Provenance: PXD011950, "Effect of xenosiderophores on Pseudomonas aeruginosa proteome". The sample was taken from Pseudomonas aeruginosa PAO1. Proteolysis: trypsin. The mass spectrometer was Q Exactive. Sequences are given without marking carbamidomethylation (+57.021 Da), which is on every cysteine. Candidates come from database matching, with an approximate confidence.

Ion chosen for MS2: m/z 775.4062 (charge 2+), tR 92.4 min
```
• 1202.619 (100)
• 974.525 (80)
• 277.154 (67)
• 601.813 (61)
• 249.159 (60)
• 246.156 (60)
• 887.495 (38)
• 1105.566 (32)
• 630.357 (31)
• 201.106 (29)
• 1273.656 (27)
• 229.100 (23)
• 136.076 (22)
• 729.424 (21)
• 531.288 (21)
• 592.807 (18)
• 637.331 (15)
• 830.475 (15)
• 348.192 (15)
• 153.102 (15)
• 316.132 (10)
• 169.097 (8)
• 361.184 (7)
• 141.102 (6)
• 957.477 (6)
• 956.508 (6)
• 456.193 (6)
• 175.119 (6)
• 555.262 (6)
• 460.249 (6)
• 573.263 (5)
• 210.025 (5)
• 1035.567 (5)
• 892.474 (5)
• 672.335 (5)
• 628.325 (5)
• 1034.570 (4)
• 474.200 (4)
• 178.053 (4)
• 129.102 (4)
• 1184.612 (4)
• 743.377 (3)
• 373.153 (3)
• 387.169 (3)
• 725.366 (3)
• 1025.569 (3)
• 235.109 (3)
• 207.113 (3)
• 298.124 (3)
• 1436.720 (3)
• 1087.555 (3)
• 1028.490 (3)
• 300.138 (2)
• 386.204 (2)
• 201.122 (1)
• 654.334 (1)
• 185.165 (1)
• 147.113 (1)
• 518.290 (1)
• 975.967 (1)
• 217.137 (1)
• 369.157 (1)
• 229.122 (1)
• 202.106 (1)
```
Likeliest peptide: IYAPMSGTVVAVDAR
Confidence: very high, 99%
PTMs: none
Chemical formula: C68H112N18O21S
Precursor mass error: +0.5 ppm
Matched intensity: 90%
Cleavages seen: 14 of 14
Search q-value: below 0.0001
Protein match: Pyoverdine export membrane fusion protein PvdR (pvdR, Q9I191)
Taxon: Pseudomonas aeruginosa
Neutral mass: 1548.798 Da
Order not fixed by the main ion series: none
Labelled peaks: Y immonium (136.08); int(AP-CO) (141.10); int(AP) (169.10); y1 (175.12); int(PM-CO) (201.11); int(TV) (201.12); int(PM-CO) iso1 (202.11); int(YA-CO) (207.11); int(PM) (229.10); int(YA) (235.11); y2 (246.16); a2 (249.16); b2 (277.15); int(PMS-H2O) (298.12); int(APM) (300.14); int(PMS) (316.13); b3 (348.19); y3 (361.18); int(PMSG) (373.15); int(APMS) (387.17); y4 (460.25); int(PMSGT) (474.20); y5 (531.29); y12-H2O 2+ (592.81); y12 2+ (601.81); y13-H2O 2+ (628.33); y6 (630.36); y13 2+ (637.33); y7 (729.42); y8 (830.48); y9 (887.50); y10-H2O (956.51); y10 (974.53); y11-H2O (1087.56); y11 (1105.57); y12-H2O (1184.61); y12 (1202.62); y13 (1273.66); y14 (1436.72)